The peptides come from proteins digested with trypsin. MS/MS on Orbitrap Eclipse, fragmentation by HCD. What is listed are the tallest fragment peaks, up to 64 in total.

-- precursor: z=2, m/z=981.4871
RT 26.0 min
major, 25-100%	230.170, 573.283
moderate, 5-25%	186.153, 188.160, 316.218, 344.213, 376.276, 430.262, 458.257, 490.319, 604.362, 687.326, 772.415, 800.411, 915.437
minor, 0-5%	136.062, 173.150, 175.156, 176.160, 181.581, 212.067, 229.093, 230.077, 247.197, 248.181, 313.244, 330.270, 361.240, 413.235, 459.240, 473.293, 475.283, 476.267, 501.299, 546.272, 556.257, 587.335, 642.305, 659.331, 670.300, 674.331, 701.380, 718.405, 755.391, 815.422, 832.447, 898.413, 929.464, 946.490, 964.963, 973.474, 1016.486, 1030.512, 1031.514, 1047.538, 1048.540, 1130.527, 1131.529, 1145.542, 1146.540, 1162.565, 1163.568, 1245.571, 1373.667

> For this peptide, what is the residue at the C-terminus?
K, lysine.

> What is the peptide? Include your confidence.
(tmt)-NNDNIDTNNNNNK(tmt), probability 0.99

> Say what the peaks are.
376.276 = y1, 490.319 = y2, 604.362 = y3, 718.405 = y4, 832.447 = y5, 946.490 = y6, 1047.538 = y7, 1162.565 = y8, 344.213 = b1, 458.257 = b2, 573.283 = b3, 687.326 = b4, 800.411 = b5, 915.437 = b6, 1016.486 = b7, 1130.527 = b8, 473.293 = y2-NH3, 587.335 = y3-NH3, 701.380 = y4-NH3, 815.422 = y5-NH3, 929.464 = y6-NH3, 1030.512 = y7-NH3, 1145.542 = y8-NH3, 556.257 = b3-NH3, 670.300 = b4-NH3, 898.413 = b6-NH3, 316.218 = a1, 430.262 = a2, 659.331 = a4, 772.415 = a5, 229.093 = internal NN, 230.077 = internal ND, 230.170 = intact tag, 1031.514 = y7-NH3 iso1, 1048.540 = y7 iso1, 1131.529 = b8 iso1, 1146.540 = y8-NH3 iso1, 1163.568 = y8 iso1

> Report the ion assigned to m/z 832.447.
The m/z 832.447 peak is y5, meaning the last 5 residues (NNNNK), charge 1+.